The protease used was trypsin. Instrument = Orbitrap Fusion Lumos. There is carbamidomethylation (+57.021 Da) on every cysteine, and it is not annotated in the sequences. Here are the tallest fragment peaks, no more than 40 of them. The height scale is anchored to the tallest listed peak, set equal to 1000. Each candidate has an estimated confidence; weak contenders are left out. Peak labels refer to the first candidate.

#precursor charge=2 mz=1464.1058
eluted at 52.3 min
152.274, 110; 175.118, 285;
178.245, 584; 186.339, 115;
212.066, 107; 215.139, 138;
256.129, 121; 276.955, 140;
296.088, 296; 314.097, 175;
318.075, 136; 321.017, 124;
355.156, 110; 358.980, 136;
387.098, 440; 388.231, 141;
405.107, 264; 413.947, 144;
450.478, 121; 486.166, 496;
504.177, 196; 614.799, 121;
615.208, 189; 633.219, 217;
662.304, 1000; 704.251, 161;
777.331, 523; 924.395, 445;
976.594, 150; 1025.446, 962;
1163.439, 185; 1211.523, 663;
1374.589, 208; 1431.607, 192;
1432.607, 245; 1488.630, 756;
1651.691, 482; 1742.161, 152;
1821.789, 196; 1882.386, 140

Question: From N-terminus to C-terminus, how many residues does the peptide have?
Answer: The peptide has 26 residues.

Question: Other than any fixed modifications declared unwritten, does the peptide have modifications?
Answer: Yes. Modification list: acetylation on the N-terminus.

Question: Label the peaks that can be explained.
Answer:
y1 +R 175.118
y3 +NV 388.231
y5 +NC 662.304
y6 +D 777.331
y7 +F 924.395
y8 +T 1025.446
y9 +W 1211.523
y10 +Y 1374.589
y11 +G 1431.607
y12 +G 1488.630
y13 +Y 1651.691
y15 +GL 1821.789
b2 +(ac)-DC 318.075
b3 +S 405.107
b4 +V 504.177
b5 +E 633.219
b6 +A 704.251
b12 1163.439
b3-H2O 387.098
b4-H2O 486.166
b5-H2O 615.208
y11 M+1 1432.607

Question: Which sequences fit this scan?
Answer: (ac)-DCSVEASGGSNGLYGGYWTFDNCNVR
Match confidence: 90%

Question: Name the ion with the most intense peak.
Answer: For m/z 662.304, the assignment is y5: the last 5 residues (NCNVR), charge 1+.

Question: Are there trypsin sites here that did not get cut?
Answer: No missed sites.